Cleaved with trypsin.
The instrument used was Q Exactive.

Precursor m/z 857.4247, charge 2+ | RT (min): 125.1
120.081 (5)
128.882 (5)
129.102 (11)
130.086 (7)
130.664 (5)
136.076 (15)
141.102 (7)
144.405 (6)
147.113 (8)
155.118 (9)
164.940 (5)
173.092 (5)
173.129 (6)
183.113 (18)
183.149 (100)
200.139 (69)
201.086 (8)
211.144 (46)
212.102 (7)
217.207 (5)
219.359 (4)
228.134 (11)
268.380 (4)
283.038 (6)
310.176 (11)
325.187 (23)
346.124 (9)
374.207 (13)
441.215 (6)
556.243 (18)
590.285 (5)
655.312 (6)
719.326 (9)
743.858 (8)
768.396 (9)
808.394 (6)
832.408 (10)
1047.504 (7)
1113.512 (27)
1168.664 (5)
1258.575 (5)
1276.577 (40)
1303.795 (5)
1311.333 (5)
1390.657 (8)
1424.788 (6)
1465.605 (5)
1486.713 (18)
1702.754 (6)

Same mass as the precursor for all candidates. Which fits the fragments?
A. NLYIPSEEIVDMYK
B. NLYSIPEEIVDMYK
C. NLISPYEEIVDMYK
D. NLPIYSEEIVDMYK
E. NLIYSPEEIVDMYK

D
Match counts for b and y ions: 10 for A, 9 for B, 9 for C, 12 for D and 9 for E.

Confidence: 99%
Peak assignments: 129.102 y1-H2O; 130.086 y1-NH3; 136.076 imm Y; 147.113 y1; 183.149 internal-LP-CO; 200.139 a2; 211.144 internal-LP; 228.134 b2; 310.176 y2; 325.187 b3; 346.124 internal-SEE; 374.207 internal-PIY; 441.215 y3; 556.243 y4; 590.285 internal-PIYSE; 655.312 y5; 719.326 internal-PIYSEE; 743.858 y12++; 768.396 y6; 1113.512 y9; 1258.575 y10-H2O; 1276.577 y10; 1486.713 y12